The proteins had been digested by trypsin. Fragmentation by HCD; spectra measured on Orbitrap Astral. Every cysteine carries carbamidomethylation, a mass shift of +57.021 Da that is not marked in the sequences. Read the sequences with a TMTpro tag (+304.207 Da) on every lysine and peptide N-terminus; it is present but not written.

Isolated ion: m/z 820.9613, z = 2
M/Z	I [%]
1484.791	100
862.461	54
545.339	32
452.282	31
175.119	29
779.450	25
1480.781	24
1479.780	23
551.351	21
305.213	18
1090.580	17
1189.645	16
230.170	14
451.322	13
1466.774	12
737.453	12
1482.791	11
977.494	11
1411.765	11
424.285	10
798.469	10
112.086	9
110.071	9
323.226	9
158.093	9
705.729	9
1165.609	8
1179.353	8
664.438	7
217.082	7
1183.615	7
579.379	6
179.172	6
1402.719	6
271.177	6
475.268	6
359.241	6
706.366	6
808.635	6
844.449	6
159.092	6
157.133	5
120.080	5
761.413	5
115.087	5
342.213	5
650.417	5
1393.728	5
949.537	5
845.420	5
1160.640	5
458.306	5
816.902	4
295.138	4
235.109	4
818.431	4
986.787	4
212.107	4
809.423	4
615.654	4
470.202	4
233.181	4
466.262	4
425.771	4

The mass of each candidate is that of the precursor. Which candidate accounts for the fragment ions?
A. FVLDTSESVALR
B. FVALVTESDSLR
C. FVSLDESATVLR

(A)
Series b and y, matched ions: 14 for A, 5 for B and 5 for C.

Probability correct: 99%
What each peak is:
mz,ion
175.119,y1+
359.241,y3+
458.306,y4+
545.339,y5+
761.413,y7+
862.461,y8+
977.494,y9+
1090.580,y10+
1189.645,y11+
452.282,b1+
551.351,b2+
664.438,b3+
779.450,b4+
1183.615,b8+
158.093,y1-NH3+
271.177,y2-NH3+
342.213,y3-NH3+
844.449,y8-H2O+
949.537,b6-H2O+
1165.609,b8-H2O+
424.285,a1+
217.082,internal DT
112.086,Imm-R-NH3
120.080,Imm-F
305.213,tag ion